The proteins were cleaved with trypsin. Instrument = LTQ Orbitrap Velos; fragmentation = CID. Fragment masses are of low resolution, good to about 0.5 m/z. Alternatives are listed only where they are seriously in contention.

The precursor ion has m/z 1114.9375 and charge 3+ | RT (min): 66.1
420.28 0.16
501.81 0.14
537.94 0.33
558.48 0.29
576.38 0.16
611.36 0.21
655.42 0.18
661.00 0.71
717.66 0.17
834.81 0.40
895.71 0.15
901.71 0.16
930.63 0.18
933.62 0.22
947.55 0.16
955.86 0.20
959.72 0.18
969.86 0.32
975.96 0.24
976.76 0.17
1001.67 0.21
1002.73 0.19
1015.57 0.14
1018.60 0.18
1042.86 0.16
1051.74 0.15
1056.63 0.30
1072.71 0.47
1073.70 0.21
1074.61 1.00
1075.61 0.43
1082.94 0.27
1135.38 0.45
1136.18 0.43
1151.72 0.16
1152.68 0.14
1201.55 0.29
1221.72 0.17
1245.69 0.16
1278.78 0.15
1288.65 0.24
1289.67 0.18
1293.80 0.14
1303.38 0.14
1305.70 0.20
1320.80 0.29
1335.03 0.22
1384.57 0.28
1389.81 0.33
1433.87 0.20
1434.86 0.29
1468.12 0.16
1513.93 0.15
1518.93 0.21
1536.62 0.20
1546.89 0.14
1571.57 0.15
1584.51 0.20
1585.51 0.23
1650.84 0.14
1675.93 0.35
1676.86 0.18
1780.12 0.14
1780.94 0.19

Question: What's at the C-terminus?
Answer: R, arginine.

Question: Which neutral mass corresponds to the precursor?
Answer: Neutral mass = 3 × (m/z − 1.00728) = 3341.791 Da.

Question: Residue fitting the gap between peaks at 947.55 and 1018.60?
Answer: The residue mass of alanine (A) is 71.04, which matches the gap of 71.05.

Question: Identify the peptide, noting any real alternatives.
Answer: {"(itraq8)-DRVGVQDFVLLENFTSEAAFIENLRR": 0.90}

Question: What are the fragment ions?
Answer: y4 558.48; y7 947.55; y8 1018.60; y11 1305.70; y14^2+ 834.81; y16^2+ 955.86; y19^2+ 1135.38; y23^2+ 1335.03; b1 420.28; b2 576.38; b6 959.72; b7 1074.61; b7^2+ 537.94; b8 1221.72; b8^2+ 611.36; b9 1320.80; b9^2+ 661.00; b10 1433.87; b10^2+ 717.66; b11 1546.89; b12 1675.93; b13^2+ 895.71; y7-NH3 930.63; y8-NH3 1001.67; y9-NH3 1072.71; y11-NH3 1288.65; y12-NH3 1389.81; b7-H2O 1056.63; a11 1518.93; y24^2+ or b22-H2O^2+ 1384.57; y9-NH3 isotope 1073.70; b7 isotope 1075.61; y11-NH3 isotope 1289.67; b12 isotope 1676.86

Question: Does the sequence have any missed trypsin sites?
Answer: The sequence shows 2: after R2 and R25.